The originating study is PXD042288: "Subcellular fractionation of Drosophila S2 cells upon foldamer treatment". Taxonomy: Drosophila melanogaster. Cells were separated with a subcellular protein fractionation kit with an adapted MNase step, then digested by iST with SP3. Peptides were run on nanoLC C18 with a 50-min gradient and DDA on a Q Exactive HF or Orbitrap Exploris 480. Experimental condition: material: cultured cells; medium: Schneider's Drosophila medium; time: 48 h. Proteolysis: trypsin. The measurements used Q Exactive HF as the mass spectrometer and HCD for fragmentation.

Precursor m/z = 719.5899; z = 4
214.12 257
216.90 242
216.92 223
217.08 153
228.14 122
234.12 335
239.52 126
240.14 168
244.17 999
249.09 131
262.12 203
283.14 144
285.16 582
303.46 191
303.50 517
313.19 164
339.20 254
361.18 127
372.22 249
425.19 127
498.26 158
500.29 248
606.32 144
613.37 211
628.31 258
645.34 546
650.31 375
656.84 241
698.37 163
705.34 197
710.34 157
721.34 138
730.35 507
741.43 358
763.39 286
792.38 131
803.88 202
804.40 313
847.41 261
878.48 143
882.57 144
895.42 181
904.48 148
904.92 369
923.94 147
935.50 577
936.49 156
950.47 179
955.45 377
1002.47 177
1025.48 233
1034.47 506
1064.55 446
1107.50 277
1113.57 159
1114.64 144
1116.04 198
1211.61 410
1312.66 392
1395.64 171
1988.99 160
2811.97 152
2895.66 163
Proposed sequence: ANVVNFYSATDSFM[Oxidation]TFEGHQIQGAPK
Assignment confidence: high
PTMs: oxidation on M14; Chemical formula: C128H187N33O41S; Precursor mass error: +0.8 ppm; Bonds covered: 20 of 25; Protein match: NTF2-related export protein (Ntf-2, Q9VRD6); Protein positions: 29-54; Precursor neutral mass: 2874.330 Da; Residues the ladder does not order: A1-V3, V4-N5, G23-A24, P25-K26
Ion assignments: internal NV = 214.12, internal TD = 217.08, internal NF-CO = 234.12, y2+ = 244.17, internal NF = 262.12, b3+ = 285.16, internal NVV = 313.19, y4+ = 372.22, b5+ = 498.26, y5+ = 500.29, y11++ = 606.32, y6+ = 613.37, b6-NH3+ = 628.31, b6+ = 645.34, y12++ = 656.84, y13-H2O++ = 721.34, y13++ = 730.35, y7+ = 741.43, y14++ = 803.88, y15++ = 847.41, y8+ = 878.48, b8+ = 895.42, y16++ = 904.92, y9+ = 935.50, y17++ = 955.45, y19-CH4SO++ = 1002.47, y19-H2O++ = 1025.48, y19++ = 1034.47, y10+ = 1064.55, y20-NH3++ = 1107.50, y11+ = 1211.61, y12+ = 1312.66